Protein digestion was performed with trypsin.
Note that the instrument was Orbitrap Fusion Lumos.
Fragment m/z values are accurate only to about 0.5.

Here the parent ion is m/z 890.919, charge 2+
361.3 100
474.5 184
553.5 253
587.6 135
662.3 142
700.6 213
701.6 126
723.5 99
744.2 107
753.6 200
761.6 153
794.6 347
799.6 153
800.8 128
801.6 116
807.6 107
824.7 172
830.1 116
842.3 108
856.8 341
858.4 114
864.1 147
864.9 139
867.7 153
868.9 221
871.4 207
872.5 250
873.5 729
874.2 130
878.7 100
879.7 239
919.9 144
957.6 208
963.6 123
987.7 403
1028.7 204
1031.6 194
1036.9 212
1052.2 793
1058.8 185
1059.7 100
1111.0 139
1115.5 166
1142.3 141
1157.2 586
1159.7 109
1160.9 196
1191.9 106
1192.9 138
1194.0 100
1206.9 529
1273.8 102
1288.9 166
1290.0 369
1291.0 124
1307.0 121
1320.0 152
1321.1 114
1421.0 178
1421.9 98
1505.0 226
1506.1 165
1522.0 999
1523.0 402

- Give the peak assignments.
  361.3 is y4; 723.5 is y7 +TNF; 794.6 is y8 +A; 957.6 is y9 +Y; 1028.7 is y10 +A; 753.6 is b7; 824.7 is b8 +A; 987.7 is b9 +Y; 1058.8 is b10 +A; 1159.7 is b11 +T; 1273.8 is b12 +N; 1421.0 is b13 +F; 1522.0 is b14 +T; 807.6 is b8-NH3; 1059.7 is b10 iso1; 1421.9 is b13 iso1; 1523.0 is b14 iso1

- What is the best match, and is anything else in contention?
  PVANNAWAYATNFTPGS
Conf.: firm, 99%
Also possible: none